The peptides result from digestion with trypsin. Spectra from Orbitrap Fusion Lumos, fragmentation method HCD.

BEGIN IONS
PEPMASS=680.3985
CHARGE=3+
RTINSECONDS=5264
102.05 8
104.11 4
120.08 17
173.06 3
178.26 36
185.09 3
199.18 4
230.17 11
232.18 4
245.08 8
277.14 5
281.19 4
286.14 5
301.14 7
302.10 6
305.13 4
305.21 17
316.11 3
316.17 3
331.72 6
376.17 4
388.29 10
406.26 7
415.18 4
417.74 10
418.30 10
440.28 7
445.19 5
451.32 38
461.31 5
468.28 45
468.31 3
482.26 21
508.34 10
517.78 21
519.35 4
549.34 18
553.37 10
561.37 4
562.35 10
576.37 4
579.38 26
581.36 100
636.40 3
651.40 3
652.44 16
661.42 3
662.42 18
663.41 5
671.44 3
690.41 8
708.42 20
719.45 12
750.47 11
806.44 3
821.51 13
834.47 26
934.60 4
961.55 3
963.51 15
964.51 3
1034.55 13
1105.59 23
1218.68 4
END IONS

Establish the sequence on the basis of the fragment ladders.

The precursor is at m/z 680.3985, its charge is 3+, and its neutral mass is 2038.174 Da.

The y-ion series, read from the C-terminus, with a start of 19.018 (water plus a proton):
y1 451.32: +432.30 = K(+304.21)
y2 579.38: +128.06 = Q
y3 708.42: +129.04 = E
y4 821.51: +113.09 = L/I
y5 934.60: +113.09 = L/I
Last y -> MH+ (whole peptide): 1104.58 = a gap of unknown composition

b fragments, read from the N-terminus, starting with one proton (1.007):
b1 418.30: +417.29 = L/I with the terminal +304.21
b2 549.34: +131.04 = M
b3 662.42: +113.08 = L/I
b4 719.45: +57.03 = G
b5 834.47: +115.02 = D
b6 963.51: +129.04 = E
b7 1034.55: +71.04 = A
b8 1105.59: +71.04 = A
b9 1218.68: +113.09 = L/I

(+304.21)-IMLGDEAALLEQK(+304.21) matches; calculated mass 2038.163 Da. The masses do not tell L from I, so that choice is not read from the ladders.

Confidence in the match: firm
Annotated peaks:
ion	m/z
imm E	102.05
internal LGD	286.14
internal GDE	302.10
tag ion	305.21
internal DEA	316.11
internal LGDE	415.18
b1	418.30
y1	451.32
b2	549.34
y2-18	561.37
y2-17	562.35
y2	579.38
b3	662.42
y3-18	690.41
y3	708.42
b4	719.45
y4	821.51
b5	834.47
y5	934.60
b6	963.51
b7	1034.55
b8	1105.59
b9	1218.68